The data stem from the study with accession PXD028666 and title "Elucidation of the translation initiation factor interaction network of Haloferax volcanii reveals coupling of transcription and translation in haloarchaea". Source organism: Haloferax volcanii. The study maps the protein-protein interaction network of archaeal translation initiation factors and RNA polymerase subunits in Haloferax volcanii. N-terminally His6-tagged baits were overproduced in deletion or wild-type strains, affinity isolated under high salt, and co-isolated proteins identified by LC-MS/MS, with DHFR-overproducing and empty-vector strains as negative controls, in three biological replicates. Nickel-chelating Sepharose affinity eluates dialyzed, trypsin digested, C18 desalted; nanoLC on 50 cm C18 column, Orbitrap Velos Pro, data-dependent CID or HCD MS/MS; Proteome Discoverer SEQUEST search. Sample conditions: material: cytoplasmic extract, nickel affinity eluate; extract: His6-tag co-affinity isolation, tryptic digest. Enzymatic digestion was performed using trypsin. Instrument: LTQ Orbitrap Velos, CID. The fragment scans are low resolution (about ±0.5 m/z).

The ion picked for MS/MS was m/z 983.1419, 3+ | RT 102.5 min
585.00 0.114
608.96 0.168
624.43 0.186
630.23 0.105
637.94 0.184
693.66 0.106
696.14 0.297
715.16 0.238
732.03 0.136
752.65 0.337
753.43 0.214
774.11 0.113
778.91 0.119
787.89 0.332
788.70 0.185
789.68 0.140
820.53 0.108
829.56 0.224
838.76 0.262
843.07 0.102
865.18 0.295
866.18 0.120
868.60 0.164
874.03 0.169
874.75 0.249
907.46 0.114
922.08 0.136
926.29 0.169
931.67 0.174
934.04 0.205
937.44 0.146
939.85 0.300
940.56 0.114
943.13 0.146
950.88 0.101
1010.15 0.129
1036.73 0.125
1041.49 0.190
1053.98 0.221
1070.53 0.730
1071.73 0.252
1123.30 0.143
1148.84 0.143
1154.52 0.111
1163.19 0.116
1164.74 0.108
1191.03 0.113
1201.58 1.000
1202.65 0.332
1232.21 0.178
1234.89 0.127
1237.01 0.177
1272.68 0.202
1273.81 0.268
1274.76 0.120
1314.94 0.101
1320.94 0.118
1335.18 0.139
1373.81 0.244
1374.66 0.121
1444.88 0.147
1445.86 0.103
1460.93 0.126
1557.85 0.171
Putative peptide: SEHKHAVFVLGNALATAMSDDEFSSAGR
Confidence in the match: 90%
Modified residues: none
Formula: C126H195N37O43S
Theoretical neutral mass: 2946.3930 Da
Precursor mass error: +3.7 ppm
Bond coverage: 10 of 27
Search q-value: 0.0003
Precursor neutral mass: 2946.404 Da
Order not fixed by the main ion series: S1-L10, G11-A13, S19-D20, F23-R28
Peak assignments: 624.43 y6+, 753.43 y7+, 868.60 y8+, 1070.53 y10+, 1201.58 y11+, 1272.68 y12+, 1557.85 y15+, 1148.84 b10+, 696.14 b13++, 752.65 b14++, 787.89 b15++, 838.76 b16++, 874.03 b17++, 939.85 b18++, 829.56 b16-H2O++, 1373.81 b13-NH3+ or y13+, 1071.73 y10+ isotope, 1202.65 y11+ isotope